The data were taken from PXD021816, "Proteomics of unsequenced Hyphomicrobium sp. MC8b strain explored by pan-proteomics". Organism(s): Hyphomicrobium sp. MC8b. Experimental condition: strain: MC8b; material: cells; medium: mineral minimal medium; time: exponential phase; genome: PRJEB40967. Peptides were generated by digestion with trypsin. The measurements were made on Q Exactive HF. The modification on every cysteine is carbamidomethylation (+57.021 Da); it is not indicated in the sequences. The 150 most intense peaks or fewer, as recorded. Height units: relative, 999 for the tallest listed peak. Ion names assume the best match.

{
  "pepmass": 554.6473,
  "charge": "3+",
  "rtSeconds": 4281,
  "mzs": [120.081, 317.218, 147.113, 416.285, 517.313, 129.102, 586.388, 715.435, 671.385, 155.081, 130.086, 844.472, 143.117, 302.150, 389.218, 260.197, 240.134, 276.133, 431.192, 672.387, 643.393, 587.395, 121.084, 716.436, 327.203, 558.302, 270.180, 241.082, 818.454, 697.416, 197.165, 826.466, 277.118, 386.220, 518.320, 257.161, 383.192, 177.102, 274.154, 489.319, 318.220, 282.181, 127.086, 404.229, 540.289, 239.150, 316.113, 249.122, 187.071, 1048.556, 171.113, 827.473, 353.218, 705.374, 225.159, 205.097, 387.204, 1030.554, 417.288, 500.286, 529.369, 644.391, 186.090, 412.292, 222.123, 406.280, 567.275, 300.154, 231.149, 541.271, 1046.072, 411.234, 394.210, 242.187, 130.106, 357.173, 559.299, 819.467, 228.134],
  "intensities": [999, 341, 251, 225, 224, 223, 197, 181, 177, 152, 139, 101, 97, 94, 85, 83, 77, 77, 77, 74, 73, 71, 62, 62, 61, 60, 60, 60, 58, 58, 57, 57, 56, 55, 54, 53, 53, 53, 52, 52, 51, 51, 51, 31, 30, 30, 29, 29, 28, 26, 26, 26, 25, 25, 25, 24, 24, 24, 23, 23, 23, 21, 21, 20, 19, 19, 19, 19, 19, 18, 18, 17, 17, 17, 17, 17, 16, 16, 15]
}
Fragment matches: 120.081 (b2-H2O++), 127.086 (internal PG-CO), 129.102 (y1-H2O+), 130.086 (y1-NH3+), 130.106 (y1-H2O+ M+1), 143.117 (internal GL-CO), 147.113 (y1+), 155.081 (internal PG), 171.113 (internal GL), 177.102 (internal GF-CO), 187.071 (internal EG), 205.097 (internal GF), 239.150 (b2-H2O+), 240.134 (b2-NH3+), 242.187 (y2-H2O+), 249.122 (internal FE-CO), 257.161 (b2+), 260.197 (y2+), 270.180 (internal GLV), 276.133 (internal QF), 277.118 (internal FE), 300.154 (internal EGL), 302.150 (internal PGF), 316.113 (internal EEG), 317.218 (y3+), 318.220 (y3+ M+1), 327.203 (internal GLVG), 386.220 (b3-H2O+), 387.204 (b3-NH3+), 389.218 (internal QFI), 404.229 (b3+), 416.285 (y4+), 417.288 (y4+ M+1), 431.192 (internal PGFE), 489.319 (a4+), 500.286 (b4-NH3+), 517.313 (b4+), 518.320 (b4+ M+1), 529.369 (y5+), 567.275 (b10++), 586.388 (y6+), 587.395 (y6+ M+1), 643.393 (a6+), 644.391 (a6+ M+1), 671.385 (b6+), 672.387 (b6+ M+1), 697.416 (y7-H2O+), 715.435 (y7+), 716.436 (y7+ M+1), 818.454 (b7+), 826.466 (y8-H2O+), 827.473 (y8-H2O+ M+1), 844.472 (y8+), 1030.554 (y10-H2O+), 1048.556 (y10+)
ID: KQFIPGFEEGLVGLK (very high)
PTMs: none
Molecular formula: C79H124N18O21
Calculated monoisotopic mass: 1660.9188 Da
Explained intensity: 88%
Order not fixed by the main ion series: K1-Q2